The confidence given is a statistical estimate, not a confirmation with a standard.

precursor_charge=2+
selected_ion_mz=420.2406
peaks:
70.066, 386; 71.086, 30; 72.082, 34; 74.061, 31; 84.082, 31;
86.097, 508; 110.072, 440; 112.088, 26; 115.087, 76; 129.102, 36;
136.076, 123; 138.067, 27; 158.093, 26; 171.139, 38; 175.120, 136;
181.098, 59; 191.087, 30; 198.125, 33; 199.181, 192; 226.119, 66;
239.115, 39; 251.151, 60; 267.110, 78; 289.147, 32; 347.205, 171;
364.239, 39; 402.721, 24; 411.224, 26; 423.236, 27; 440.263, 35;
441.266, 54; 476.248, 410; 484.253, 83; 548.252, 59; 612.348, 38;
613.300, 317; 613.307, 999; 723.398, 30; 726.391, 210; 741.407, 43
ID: LLHEATR (confidence 0.98)
Modifications: none | Monoisotopic mass: 838.4661 Da | Error: +0.6 ppm | Protein: Tyrocidine synthase 3 (tycC3, A0ABY3YY77) | Protein positions: 1101-1107 | Taxon: Streptomyces rimosus | Observed mass: 838.467 Da | Stretches of unproven order: A5-T6
Marked peaks:
m/z 175.12: y1
m/z 347.21: y3
m/z 476.25: y4
m/z 613.31: y5
m/z 726.39: y6
m/z 364.24: b3
m/z 158.09: y1-NH3
m/z 199.18: a2
m/z 239.12: internal-HE-CO
m/z 251.15: internal-LH
m/z 267.11: internal-HE
m/z 74.06: Imm-T
m/z 86.10: Imm-L/I
m/z 110.07: Imm-H
m/z 112.09: Imm-R-NH3

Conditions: Species of origin: Streptomyces rimosus subsp. rimosus. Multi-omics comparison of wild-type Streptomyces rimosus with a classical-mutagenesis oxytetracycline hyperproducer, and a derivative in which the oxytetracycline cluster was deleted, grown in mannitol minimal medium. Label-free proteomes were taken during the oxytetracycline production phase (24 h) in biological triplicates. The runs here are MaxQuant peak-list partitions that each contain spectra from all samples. Conditions of this sample: material: cells. The protein sample was treated with trypsin for digestion. Analysis was carried out on Q Exactive HF. Peaks come from MaxQuant's processed lists, in which most multiply charged fragments are given as 1+.